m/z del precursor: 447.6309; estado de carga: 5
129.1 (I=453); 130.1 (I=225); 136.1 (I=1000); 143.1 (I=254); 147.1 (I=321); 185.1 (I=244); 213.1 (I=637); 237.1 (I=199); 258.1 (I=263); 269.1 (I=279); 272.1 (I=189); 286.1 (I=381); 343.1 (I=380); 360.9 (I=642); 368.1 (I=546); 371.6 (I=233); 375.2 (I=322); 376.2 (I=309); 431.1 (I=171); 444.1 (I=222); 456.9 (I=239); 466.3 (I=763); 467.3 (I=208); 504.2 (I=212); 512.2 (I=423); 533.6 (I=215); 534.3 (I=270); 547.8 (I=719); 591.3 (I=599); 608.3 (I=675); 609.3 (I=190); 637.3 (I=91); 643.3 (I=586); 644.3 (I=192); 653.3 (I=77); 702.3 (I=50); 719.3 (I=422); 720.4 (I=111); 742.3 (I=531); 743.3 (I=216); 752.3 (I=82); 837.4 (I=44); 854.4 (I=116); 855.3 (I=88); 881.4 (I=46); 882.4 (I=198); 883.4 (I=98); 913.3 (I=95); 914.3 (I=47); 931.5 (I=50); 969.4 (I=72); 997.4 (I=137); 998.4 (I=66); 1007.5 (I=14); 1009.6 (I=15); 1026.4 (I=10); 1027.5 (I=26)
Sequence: RDATFKPDYLDGLVMHVEK - firm
Modifications: none
Chemical formula: C100H156N26O30S
Calculated monoisotopic mass: 2233.1201 Da
Mass error: -0.9 ppm
Bonds covered: 13 of 18
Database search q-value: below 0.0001
Neutral mass: 2233.118 Da
Peak labels:
- 129.1: a1 or y1-H2O
- 136.1: immonium Y
- 147.1: y1
- 258.1: y2-H2O
- 272.1: b2
- 343.1: b3
- 371.6: y6^2
- 375.2: y3
- 456.9: y8^2
- 466.3: b8^2
- 512.2: y4
- 547.8: b9^2
- 591.3: b5
- 643.3: y5
- 644.3: y5+i
- 702.3: b6-NH3
- 719.3: b6
- 720.4: b6+i
- 742.3: y6
- 743.3: y6+i
- 837.4: y7-H2O
- 913.3: b8-H2O
- 931.5: b8
- 1027.5: y9

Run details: The peptides come from proteins digested with trypsin. The fragmentation method was HCD, and the measurements were made on Orbitrap Fusion. Fragment m/z values are accurate only to about 0.5.